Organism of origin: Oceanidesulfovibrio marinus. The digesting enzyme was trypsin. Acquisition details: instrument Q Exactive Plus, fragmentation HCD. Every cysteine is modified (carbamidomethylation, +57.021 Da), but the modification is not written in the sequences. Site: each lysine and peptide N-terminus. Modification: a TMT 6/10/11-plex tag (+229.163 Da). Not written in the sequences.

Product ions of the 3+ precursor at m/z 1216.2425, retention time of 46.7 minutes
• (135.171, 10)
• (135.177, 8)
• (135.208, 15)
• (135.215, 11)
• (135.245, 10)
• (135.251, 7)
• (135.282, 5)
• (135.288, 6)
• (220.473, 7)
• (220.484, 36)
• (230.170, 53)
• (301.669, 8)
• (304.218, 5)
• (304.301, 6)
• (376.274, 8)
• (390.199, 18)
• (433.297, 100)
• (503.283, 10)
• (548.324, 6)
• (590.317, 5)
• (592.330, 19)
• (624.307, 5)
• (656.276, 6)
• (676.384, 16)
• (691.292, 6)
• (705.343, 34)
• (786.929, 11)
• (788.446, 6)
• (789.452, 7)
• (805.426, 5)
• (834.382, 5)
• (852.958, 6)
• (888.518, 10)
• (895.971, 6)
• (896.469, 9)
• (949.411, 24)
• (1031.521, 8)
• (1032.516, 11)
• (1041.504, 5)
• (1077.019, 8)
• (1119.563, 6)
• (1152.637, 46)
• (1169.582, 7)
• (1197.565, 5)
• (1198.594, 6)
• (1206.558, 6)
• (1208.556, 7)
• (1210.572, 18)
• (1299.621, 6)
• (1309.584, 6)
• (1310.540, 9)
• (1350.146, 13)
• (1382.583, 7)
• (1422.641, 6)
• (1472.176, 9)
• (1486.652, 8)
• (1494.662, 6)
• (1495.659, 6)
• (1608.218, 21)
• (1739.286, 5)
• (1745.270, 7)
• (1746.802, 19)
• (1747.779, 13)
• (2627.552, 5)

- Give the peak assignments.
  376.274 y1 +K; 433.297 y2 +G; 548.324 y3 +D; 676.384 y5 +GA; 805.426 y6 +E; 1031.521 y8 +PE; 786.929 y11++ +KPS; 895.971 y13++ +SM; 1041.504 y15++ +CM; 1077.019 y16++ +A; 390.199 b1 +C; 503.283 b2 +I; 590.317 b3 +S; 705.343 b4 +D; 834.382 b5 +E; 949.411 b6 +D; 1310.540 b9 +TME; 1494.662 b11 +AI; 301.669 y4-NH3++; 1210.572 precursor-NH3+++; 230.170 tag ion; 896.469 y13++ M+1; 1032.516 y8 M+1; 1495.659 b11 M+1

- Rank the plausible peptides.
  CISDEDTMEAIACMSMKPSPEEGADGK
Assignment confidence: 99%

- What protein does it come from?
  Beta sliding clamp (DQK91_03980, A0A6P1ZNG6), residues 145 to 171.

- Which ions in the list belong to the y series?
  y1, y2, y3, y5, y6, y8, y11, y13, y15 and y16.